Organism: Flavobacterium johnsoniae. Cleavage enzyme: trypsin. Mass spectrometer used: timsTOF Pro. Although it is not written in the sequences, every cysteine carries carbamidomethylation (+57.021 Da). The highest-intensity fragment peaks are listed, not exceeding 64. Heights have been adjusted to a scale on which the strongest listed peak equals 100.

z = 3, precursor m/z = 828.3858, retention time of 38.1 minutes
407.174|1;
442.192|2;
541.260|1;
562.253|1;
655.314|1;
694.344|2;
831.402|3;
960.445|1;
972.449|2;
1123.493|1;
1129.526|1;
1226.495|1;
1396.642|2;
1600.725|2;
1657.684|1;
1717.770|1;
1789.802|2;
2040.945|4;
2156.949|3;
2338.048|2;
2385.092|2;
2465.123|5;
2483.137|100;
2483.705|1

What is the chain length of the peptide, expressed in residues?
The peptide has 23 residues.

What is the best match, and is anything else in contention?
PGATDVNLDGFSSVYEHPEYSAK 99%

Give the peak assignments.
mz,ion
694.344,y6
831.402,y7
960.445,y8
1123.493,y9
562.253,y9++
1396.642,y12
1600.725,y14
2156.949,y19
1129.526,y20++
442.192,b5
541.260,b6
655.314,b7
1789.802,b17
2483.137,prec

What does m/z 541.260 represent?
The ion b6 gives the peak at m/z 541.260; it corresponds to the first 6 residues (PGATDV), charge 1+.

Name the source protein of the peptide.
Iron complex outermembrane recepter protein (SAMN05444388_101451, A0A1M5GK54), residues 842 to 864; it is shared, with other genes numbering 1.

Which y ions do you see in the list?
y6, y7, y8, y9, y12, y14, y19 and y20.